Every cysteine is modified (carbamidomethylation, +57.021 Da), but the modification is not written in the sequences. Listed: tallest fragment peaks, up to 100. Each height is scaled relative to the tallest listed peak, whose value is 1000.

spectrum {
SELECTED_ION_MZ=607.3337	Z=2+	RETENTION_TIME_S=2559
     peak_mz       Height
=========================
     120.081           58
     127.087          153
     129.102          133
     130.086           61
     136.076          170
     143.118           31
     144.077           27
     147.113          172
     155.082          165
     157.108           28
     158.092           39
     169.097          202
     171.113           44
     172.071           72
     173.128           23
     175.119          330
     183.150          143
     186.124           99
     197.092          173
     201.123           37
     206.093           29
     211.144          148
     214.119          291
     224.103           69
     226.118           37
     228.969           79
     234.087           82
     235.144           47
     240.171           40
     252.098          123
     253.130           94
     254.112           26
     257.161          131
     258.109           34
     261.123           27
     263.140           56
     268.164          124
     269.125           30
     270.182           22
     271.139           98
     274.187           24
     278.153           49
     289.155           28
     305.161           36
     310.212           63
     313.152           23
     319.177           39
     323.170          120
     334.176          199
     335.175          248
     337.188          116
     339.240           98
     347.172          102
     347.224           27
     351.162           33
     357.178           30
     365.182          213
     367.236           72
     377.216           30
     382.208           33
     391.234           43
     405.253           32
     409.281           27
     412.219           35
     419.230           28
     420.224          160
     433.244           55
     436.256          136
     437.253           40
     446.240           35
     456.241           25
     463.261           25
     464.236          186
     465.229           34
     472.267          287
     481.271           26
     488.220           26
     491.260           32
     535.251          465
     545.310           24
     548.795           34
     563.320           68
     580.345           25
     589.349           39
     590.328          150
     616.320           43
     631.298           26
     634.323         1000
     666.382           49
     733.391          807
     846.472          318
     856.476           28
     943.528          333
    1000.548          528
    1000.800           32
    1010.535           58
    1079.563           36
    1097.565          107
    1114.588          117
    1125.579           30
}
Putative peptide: VNGPLVVAEGMK (confidence 0.99)
Elemental formula: C53H92N14O16S | Monoisotopic mass: 1212.6536 Da | Mass error: -0.7 ppm | Backbone bonds with an ion: 10 of 11 | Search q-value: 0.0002 | Measured neutral mass: 1212.653 Da
Interpreted peaks:
ion	m/z
internal-GP-CO	127.09
y(1)-H2O	129.10
y(1)-NH3	130.09
internal-VA-CO	143.12
internal-NG-CO	144.08
y(1)	147.11
internal-GP	155.08
internal-VA	171.11
internal-NG	172.07
internal-PL-CO	183.15
a(2)	186.12
b(2)-NH3	197.09
internal-PL	211.14
b(2)	214.12
b(3)-H2O	253.13
b(3)-NH3	254.11
internal-AEG	258.11
y(2)-NH3	261.12
internal-GPL	268.16
internal-NGP	269.13
internal-VVA	270.18
b(3)	271.14
y(2)	278.15
internal-PLV	310.21
y(3)	335.18
b(4)-NH3	351.16
internal-VAEG	357.18
internal-GPLV	367.24
internal-NGPL	382.21
internal-PLVV	409.28
b(5)-H2O	463.26
y(9)++	472.27
b(5)	481.27
y(5)	535.25
y(11)-H2O++	548.80
b(6)-NH3	563.32
b(6)	580.35
y(6)-H2O	616.32
y(6)	634.32
y(7)	733.39
y(8)	846.47
y(9)	943.53
y(10)	1000.55
y(11)-NH3	1097.57
y(11)	1114.59

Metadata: Conditions of this sample: organism: Metallosphaera javensis and Candidatus Micrarchaeota ARM-1; material: whole cells; treatment: co-culture with symbiont ARM-1. Protease: trypsin. MS2 spectra: HCD, acquired on Orbitrap Exploris 480.